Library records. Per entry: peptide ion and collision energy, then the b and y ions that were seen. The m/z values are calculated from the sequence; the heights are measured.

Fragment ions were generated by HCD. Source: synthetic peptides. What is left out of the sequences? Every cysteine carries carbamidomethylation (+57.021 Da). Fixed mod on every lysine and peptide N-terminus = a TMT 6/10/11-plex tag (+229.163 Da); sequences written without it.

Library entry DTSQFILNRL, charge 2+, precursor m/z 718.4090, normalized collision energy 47
132.102   0.01 y1
288.203   0.11 y2
345.197   0.56 b1
402.246   0.18 y3
446.245   0.20 b2
515.330   0.09 y4
533.277   0.34 b3
628.414   0.04 y5
652.862   0.01 b9(2+)
661.335   1.00 b4
775.482   0.03 y6
808.404   0.52 b5
903.541   0.02 y7
921.488   0.09 b6
990.573   0.03 y8
1034.572   0.02 b7
1091.621   0.09 y9

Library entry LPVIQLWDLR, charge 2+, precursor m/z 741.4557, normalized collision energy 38
175.119   0.16 y1
288.203   1.00 y2
343.254   0.58 b1
403.230   0.02 y3
440.307   0.02 b2
539.375   0.06 b3
589.309   0.01 y4
652.460   0.04 b4
702.393   0.01 y5
780.518   0.05 b5
830.452   0.02 y6
893.602   0.03 b6
943.536   0.02 y7
1139.657   0.22 y9
1194.708   0.04 b8

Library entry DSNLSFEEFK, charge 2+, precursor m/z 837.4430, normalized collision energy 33
345.197   0.95 b1
376.276   1.00 y1
432.229   0.37 b2
523.344   0.95 y2
546.272   0.97 b3
652.387   0.69 y3
659.356   0.68 b4
746.388   0.62 b5
781.429   0.51 y4
893.457   0.36 b6
928.498   0.48 y5
1015.530   0.78 y6
1022.499   0.49 b7
1128.614   0.30 y7
1151.542   0.53 b8
1242.657   0.14 y8
1298.610   0.23 b9
1329.689   0.39 y9

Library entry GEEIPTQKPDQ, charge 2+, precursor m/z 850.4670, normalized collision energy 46
147.076   0.02 y1
262.103   0.03 y2
287.192   0.12 b1
359.156   0.04 y3
416.234   0.44 b2
545.277   1.00 b3
658.361   0.22 b4
716.414   0.04 y4
755.414   0.02 b5
844.473   0.01 y5
856.461   0.03 b6
984.520   0.02 b7
1042.573   0.02 y7

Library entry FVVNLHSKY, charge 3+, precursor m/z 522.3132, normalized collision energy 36
182.081   0.14 y1
377.239   0.11 b1
382.219   0.14 y4(2+)
470.284   0.03 b6(2+)
476.307   0.35 b2
513.800   0.03 b7(2+)
539.339   0.21 y2
575.375   0.38 b3
626.371   0.92 y3
689.418   1.00 b4
692.429   0.04 b8(2+)
763.430   0.30 y4
802.502   0.40 b5
876.514   0.03 y5
939.561   0.02 b6
990.557   0.02 y6

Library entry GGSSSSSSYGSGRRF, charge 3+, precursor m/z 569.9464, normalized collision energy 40
166.086   0.03 y1
268.159   0.07 y4(2+)
287.192   0.07 b1
322.187   0.17 y2
340.185   0.10 y6(2+)
344.213   0.09 b2
421.717   0.10 y7(2+)
431.245   0.34 b3
465.233   0.09 y8(2+)
508.749   0.04 y9(2+)
518.277   0.96 b4
535.310   0.04 y4
552.265   0.10 y10(2+)
595.781   0.06 y11(2+)
605.309   1.00 b5
679.363   0.19 y6
682.813   0.04 y13(2+)
692.341   0.59 b6
693.826   0.21 b13(2+)
711.324   0.06 y14(2+)
779.373   0.39 b7
842.427   0.07 y7
866.405   0.43 b8
929.459   0.09 y8
1086.490   0.17 b10
1173.522   0.10 b11

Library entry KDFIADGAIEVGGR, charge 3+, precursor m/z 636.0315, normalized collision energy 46
175.119   0.32 y1
232.140   0.04 y2
289.162   0.07 y3
294.218   0.04 b1(2+)
351.731   1.00 b2(2+)
388.230   0.22 y4
425.265   0.20 b3(2+)
481.807   0.08 b4(2+)
517.273   0.05 y5
574.839   0.21 b6(2+)
587.428   0.02 b1
603.350   0.21 b7(2+)
638.869   0.10 b8(2+)
695.411   0.03 b9(2+)
701.394   0.02 y7
702.455   0.08 b2
758.416   0.31 y8
849.523   0.03 b3
873.442   0.04 y9
944.480   0.04 y10
1057.564   0.02 y11
1204.632   0.01 y12